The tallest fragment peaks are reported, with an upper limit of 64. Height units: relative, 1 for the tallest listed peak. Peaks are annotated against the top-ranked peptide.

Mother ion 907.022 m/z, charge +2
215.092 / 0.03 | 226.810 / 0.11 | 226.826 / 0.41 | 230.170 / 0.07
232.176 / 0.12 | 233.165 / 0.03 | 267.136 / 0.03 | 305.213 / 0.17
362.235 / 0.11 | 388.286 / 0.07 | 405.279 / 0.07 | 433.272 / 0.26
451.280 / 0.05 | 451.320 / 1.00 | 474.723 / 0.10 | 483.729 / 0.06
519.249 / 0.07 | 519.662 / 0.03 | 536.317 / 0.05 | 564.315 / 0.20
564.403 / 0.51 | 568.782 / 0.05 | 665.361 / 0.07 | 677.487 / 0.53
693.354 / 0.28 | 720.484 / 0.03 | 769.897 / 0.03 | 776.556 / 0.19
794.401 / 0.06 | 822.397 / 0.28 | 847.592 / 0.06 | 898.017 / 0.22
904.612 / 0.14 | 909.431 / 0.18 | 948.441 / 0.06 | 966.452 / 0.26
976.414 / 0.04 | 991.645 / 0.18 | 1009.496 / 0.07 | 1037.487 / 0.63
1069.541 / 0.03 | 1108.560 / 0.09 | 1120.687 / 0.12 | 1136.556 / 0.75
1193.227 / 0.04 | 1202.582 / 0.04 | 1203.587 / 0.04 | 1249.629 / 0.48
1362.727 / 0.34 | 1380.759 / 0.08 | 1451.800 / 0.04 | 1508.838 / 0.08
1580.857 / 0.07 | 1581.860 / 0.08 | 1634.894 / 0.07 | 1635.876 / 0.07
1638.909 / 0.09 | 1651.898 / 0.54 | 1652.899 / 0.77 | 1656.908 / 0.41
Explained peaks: {"y1": 451.320, "b9": 1136.556, "b8": 1037.487, "y3": 677.487, "y2": 564.403, "b10": 1249.629, "b11": 1362.727, "b4": 693.354, "b5": 822.397, "b7": 966.452, "b2": 433.272, "parent-H2O²⁺": 898.017, "b3": 564.315, "y4": 776.556, "y7": 991.645, "b6": 909.431, "cleaved tag": 305.213, "y6": 904.612, "y8": 1120.687, "b1": 362.235, "a9": 1108.560, "y10": 1380.759, "a8": 1009.496, "a2": 405.279, "a4": 665.361, "b7-H2O": 948.441, "y5": 847.592, "a5": 794.401, "a3": 536.317, "y11": 1451.800}
Putative peptide: (tmtpro)-GAMEESGAVLIK(tmtpro) 99%
Modifications: a TMTpro tag on the N-terminus and a TMTpro tag on K12
Molecular formula: C67[13C]14H139N15[15N]4O24S
Bonds covered: 11 of 11
Precursor neutral mass: 1812.029 Da
Residues whose order the peaks leave open: none

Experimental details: Digestion protease: trypsin. Spectrometer: Orbitrap Fusion Lumos.